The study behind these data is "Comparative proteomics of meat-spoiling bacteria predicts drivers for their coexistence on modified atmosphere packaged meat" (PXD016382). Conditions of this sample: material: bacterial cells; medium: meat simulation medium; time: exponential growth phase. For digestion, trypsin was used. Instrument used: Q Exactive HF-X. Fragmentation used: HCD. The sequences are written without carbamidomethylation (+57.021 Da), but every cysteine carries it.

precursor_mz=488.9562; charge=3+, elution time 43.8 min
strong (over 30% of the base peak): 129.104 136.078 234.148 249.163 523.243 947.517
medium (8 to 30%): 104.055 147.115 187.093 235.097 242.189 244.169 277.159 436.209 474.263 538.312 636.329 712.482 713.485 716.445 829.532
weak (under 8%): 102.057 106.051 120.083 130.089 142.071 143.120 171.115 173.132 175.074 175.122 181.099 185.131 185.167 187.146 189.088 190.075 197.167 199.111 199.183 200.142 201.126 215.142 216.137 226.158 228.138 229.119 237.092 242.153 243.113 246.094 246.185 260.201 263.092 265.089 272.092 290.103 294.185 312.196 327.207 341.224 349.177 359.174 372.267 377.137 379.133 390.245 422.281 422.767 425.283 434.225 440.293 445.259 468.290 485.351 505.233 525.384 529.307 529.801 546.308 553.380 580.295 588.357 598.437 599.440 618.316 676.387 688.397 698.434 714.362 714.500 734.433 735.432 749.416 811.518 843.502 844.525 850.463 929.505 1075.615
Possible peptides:
- LYIKPTLLSSDSK	99%
Modified residues: none
Chemical formula: C67H113N15O21
Intensity explained: 69%
Bonds covered: 12 of 12
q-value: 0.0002
Observed mass: 1463.847 Da
Annotation: {"y1-H2O": 129.104, "y1-NH3": 130.089, "immonium Y": 136.078, "y1": 147.115, "internal PT-CO": 171.115, "internal LS-CO": 173.132, "internal SS": 175.074, "internal PT-H2O": 181.099, "internal TL-CO": 187.146, "internal PT": 199.111, "internal LS": 201.126, "internal TL": 215.142, "y2-H2O": 216.137, "internal KP": 226.158, "y2": 234.148, "internal IK": 242.189, "a2": 249.163, "internal SSD-H2O": 272.092, "b2": 277.159, "internal SSD": 290.103, "internal PTL-H2O": 294.185, "internal PTL": 312.196, "internal KPT": 327.207, "y3": 349.177, "internal SSDS": 377.137, "b3": 390.245, "internal PTLL": 425.283, "y4": 436.209, "internal IKPT": 440.293, "y9^2+": 474.263, "y5-H2O": 505.233, "y5": 523.243, "y10-H2O^2+": 529.307, "y10-NH3^2+": 529.801, "y10^2+": 538.312, "y6-H2O": 618.316, "y6": 636.329, "y12^2+": 676.387, "b6-H2O": 698.434, "b6": 716.445, "y7": 749.416, "b7-H2O": 811.518, "b7": 829.532, "y8": 850.463, "y9-H2O": 929.505, "y9": 947.517, "y10": 1075.615}